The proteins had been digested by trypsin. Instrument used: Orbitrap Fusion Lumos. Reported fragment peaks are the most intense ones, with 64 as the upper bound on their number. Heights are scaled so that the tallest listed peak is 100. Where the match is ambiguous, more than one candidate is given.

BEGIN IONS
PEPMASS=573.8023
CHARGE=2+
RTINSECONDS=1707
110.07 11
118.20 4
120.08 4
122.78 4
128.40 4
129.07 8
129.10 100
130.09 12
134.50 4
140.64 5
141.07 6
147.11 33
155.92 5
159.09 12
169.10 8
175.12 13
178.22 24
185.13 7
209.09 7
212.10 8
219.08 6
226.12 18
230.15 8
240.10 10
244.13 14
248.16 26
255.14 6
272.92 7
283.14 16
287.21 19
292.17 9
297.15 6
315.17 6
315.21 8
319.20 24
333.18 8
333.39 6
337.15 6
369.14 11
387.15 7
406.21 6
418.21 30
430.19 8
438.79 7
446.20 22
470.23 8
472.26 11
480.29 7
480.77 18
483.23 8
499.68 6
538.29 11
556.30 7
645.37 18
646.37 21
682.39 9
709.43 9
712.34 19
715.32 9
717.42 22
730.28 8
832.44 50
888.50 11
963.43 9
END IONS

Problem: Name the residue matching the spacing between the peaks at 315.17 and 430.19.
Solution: Difference 115.02, in line with aspartate (D) (residue mass 115.03).

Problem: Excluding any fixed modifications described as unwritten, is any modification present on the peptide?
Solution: Nope.

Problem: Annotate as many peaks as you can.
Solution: {"129.10": "y1-H2O", "130.09": "y1-NH3", "147.11": "y1", "230.15": "y2-H2O", "248.16": "y2", "297.15": "b3-H2O", "315.17": "b3", "319.20": "y3", "430.19": "b4", "480.77": "y9^2", "538.29": "y10^2", "715.32": "b7", "717.42": "y7", "832.44": "y8"}

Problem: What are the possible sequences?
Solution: ADKDGDLIATK [99%]

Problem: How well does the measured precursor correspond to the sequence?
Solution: The m/z calculates to 573.8037, so the error is -2.4 ppm.

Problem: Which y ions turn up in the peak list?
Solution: y1, y2, y3, y7, y8, y9 and y10.